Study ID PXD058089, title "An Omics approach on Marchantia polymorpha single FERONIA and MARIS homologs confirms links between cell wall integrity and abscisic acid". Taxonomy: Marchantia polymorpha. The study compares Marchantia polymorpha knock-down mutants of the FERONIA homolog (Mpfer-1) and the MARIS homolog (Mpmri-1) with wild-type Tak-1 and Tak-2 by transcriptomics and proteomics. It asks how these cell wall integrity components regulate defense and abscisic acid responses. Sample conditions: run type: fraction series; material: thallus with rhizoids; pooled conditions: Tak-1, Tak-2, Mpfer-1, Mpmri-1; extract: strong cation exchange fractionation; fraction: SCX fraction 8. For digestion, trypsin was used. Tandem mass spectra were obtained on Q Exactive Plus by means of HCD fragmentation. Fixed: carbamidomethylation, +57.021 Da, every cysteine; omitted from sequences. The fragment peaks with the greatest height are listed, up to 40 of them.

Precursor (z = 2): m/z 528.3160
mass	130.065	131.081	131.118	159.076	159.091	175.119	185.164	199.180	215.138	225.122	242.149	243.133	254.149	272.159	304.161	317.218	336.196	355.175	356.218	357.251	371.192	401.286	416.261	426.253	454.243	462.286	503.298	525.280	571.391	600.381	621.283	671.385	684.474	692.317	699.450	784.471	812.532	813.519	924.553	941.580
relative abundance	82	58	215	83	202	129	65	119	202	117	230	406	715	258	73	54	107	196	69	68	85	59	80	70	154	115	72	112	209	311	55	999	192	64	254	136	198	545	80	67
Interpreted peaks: {"y3 +VAK": 317.218, "y4 +W": 503.298, "y6 +PA": 671.385, "y6++": 336.196, "y7 +I": 784.471, "b2 +AS": 159.076, "b3 +L": 272.159, "b3-H2O": 254.149, "a2": 131.081, "int PAW": 355.175, "int PAWV": 454.243, "int PAWVA": 525.280, "immonium W": 159.091}
Best match: ASLIPAWVAK
P(correct): 99%
Chemical formula: C51H82N12O12 | Theoretical neutral mass: 1054.6175 Da | Error: -0.1 ppm | Bonds covered: 5 of 9 | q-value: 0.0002 | Measured neutral mass: 1054.617 Da